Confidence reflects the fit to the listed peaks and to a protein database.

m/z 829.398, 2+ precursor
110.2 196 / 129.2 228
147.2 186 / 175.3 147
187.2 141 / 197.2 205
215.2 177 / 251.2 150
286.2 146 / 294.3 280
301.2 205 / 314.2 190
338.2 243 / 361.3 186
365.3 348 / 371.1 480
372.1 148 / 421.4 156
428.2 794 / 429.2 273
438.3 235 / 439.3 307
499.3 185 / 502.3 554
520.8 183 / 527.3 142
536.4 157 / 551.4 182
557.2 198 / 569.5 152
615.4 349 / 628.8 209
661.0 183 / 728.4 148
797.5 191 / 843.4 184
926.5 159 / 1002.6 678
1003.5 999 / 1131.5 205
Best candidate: [Gln->pyro-Glu]-QLLTDNM[Oxidation]DILHAM[Oxidation]K
Estimated confidence: possible
Close rivals: [Gln->pyro-Glu]-QILTDNM[Oxidation]DILHAM[Oxidation]K, possible
Peak annotations under the best match:
- H immonium, 110.2
- y(1)-H2O, 129.2
- y(1), 147.2
- a(2), 197.2
- y(2), 294.3
- b(3), 338.2
- y(3), 365.3
- b(4)-H2O, 421.4
- b(4), 439.3
- y(4), 502.3
- b(5)-H2O, 536.4
- y(5), 615.4
- y(11)^2, 661.0
- y(6), 728.4
- b(7)-H2O, 797.5
- y(7), 843.4

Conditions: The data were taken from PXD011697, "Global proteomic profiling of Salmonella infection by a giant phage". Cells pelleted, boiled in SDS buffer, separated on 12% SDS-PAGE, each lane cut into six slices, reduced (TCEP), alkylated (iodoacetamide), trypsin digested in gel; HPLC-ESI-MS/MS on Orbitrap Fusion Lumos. The sample: organism: Salmonella enterica serovar Typhimurium; material: cells; medium: M9CA medium with glucose. The digestion used trypsin. Analysis was carried out on Orbitrap Fusion Lumos. Fragments were measured at unit resolution, so match them within 0.5 m/z.